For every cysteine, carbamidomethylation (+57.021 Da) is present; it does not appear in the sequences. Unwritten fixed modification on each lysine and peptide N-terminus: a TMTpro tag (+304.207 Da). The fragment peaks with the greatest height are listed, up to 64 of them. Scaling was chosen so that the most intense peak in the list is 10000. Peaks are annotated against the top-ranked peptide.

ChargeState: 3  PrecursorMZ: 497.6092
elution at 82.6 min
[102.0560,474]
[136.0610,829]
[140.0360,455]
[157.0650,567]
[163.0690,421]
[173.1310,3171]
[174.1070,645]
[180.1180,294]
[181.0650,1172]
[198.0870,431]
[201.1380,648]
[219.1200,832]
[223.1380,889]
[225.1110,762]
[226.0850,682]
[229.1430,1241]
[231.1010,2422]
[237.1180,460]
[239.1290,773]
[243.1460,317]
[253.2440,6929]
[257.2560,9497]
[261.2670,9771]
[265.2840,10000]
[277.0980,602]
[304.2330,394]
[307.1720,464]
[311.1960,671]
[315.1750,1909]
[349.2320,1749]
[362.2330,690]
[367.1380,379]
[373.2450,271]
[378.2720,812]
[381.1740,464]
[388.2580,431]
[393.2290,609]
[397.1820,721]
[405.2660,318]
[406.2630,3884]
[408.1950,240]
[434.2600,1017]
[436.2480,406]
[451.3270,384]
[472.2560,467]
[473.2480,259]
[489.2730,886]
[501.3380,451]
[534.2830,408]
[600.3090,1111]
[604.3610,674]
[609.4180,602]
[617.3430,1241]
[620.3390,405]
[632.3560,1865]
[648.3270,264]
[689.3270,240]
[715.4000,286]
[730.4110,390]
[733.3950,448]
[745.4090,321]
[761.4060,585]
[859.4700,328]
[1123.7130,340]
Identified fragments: 489.27 = y4, 617.34 = y5 +Q, 730.41 = y6 +L, 859.47 = y7 +E, 406.26 = b1 +T, 632.36 = b3 +PE, 761.41 = b4 +E, 472.26 = y4-NH3, 600.31 = y5-NH3, 534.28 = y9-H2O++, 378.27 = a1, 604.36 = a3, 102.06 = immonium E
Top hit: TPEELQNSLR
Probability correct: 99%
Runners-up: none
Molecular formula: C57[13C]7H108N16[15N]2O22; Precursor mass error: -0.2 ppm; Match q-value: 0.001

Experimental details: The sample derives from Cricetulus griseus. The sample: run type: fraction series; strain: CHO-K1 GS; material: cells; extract: tryptic peptides, high pH reversed-phase fraction; fraction: fraction 2. The protein sample was treated with trypsin for digestion. Spectrometer: timsTOF Pro.